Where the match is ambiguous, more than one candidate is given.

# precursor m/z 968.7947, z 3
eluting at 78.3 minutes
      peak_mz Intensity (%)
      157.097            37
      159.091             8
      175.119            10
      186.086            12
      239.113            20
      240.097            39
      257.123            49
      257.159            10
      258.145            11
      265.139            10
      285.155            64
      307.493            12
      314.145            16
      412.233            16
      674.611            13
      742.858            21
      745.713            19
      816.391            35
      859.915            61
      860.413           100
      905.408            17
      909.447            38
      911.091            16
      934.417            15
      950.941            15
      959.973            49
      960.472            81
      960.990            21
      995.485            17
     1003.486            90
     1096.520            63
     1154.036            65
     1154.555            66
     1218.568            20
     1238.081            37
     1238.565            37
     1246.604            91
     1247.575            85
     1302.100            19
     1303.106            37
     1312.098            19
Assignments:
412.233  y3 +HQK
742.858  y14++
816.391  y15++ +F
859.915  y16++ +S
909.447  y17++ +V
959.973  y18++ +T
1003.486  y19++ +S
1096.520  y20++ +W
1154.036  y21++ +D
1246.604  y23++ +GQ
157.097  b2 +GV
285.155  b3 +Q
258.145  y2-NH3
1302.100  y24-NH3++
1238.081  b24-H2O++
1238.565  b24-NH3++
257.159  a3
186.086  int. QG
257.123  int. QQ
314.145  int. QQG
159.091  immonium W
860.413  y16++ iso1
960.472  y18++ iso1
Best candidate: GVQQGQDWSTVSFSNRPQSAASSSHQK (confidence 90%)
Calculated monoisotopic mass: 2903.3547 Da; Error: +2.6 ppm; Backbone bonds with an ion: 12 of 26; Precursor neutral mass: 2903.362 Da; Residues the ladder does not order: G1-V2, G5-Q6, S14-S24, H25-K27

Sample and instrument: Peptides were produced with trypsin as the protease. The mass spectrometer was Orbitrap Fusion.